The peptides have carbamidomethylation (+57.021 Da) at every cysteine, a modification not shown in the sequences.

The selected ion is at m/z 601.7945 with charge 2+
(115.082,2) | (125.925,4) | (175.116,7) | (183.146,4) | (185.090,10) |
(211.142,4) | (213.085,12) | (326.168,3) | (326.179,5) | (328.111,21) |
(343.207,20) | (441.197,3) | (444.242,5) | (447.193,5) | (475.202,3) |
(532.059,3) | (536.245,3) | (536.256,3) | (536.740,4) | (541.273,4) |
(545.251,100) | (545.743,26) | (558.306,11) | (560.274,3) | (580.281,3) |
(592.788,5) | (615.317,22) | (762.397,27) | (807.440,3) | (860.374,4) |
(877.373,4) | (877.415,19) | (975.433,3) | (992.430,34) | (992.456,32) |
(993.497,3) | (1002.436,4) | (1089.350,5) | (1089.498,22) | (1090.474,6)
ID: IPDDFGNTPAR
Certainty: near certain
Molecular formula: C52H79N15O18
Precursor error: +1.4 ppm
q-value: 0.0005
Observed mass: 1201.574 Da
Fragment assignments:
m/z 545.251: y10 2+
m/z 992.456: y9
m/z 762.397: y7
m/z 1089.498: y10
m/z 615.317: y6
m/z 328.111: PDD internal
m/z 343.207: y3
m/z 877.415: y8
m/z 213.085: PD internal
m/z 558.306: y5
m/z 185.090: PD-CO internal
m/z 175.116: y1
m/z 444.242: y4
m/z 326.179: y3-NH3
m/z 592.788: precursor-H2O 2+
m/z 860.374: b8
m/z 211.142: b2
m/z 183.146: a2
m/z 536.740: y10-NH3 2+
m/z 541.273: y5-NH3
m/z 326.168: b3
m/z 441.197: b4
m/z 536.245: y10-H2O 2+
m/z 975.433: y9-NH3

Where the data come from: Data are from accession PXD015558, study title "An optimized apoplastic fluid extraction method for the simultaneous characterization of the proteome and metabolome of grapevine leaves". Sample origin: Vitis vinifera. Experimental condition: material: leaf apoplastic fluid; extract: apoplastic proteins, methanol/ammonium acetate precipitated, in-gel trypsin digest. Proteins were subjected to digestion with trypsin. The spectra were recorded on TripleTOF 6600.